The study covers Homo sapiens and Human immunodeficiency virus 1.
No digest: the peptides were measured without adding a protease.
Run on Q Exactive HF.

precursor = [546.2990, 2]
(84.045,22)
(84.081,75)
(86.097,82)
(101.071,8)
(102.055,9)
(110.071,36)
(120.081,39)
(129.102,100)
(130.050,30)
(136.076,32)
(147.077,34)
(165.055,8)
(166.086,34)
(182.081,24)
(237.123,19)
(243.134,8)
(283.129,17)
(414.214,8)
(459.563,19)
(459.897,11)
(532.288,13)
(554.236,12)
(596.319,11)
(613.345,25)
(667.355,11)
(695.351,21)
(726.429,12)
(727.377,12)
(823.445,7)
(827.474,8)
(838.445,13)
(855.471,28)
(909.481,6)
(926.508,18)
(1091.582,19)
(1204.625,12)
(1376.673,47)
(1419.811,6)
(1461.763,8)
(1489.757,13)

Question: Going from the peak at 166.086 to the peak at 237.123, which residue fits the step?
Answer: The gap is 71.037, which matches alanine (A), residue mass 71.037.

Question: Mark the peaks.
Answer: 84.045 -> immonium E-H2O | 84.081 -> immonium K-NH3 | 86.097 -> immonium L/I | 102.055 -> immonium E | 110.071 -> immonium H | 120.081 -> immonium F | 136.076 -> immonium Y | 166.086 -> y1 | 237.123 -> y2 | 414.214 -> internal-IYH | 596.319 -> b5-NH3 | 613.345 -> b5 | 726.429 -> b6 | 827.474 -> a7 | 838.445 -> b7-NH3 | 855.471 -> b7 | 909.481 -> b8-NH3 | 926.508 -> b8 | 1091.582 -> parent

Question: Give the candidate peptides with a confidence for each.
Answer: {"KAIYHLEAF": 0.99}
Likely also present: RDIFYKPFHGDIQ (3+, m/z 545.95): 147.077 -> y1 | 532.288 -> b4 | 695.351 -> b5 | 823.445 -> b6 | 1204.625 -> b9 | 1376.673 -> b11 | 1489.757 -> b12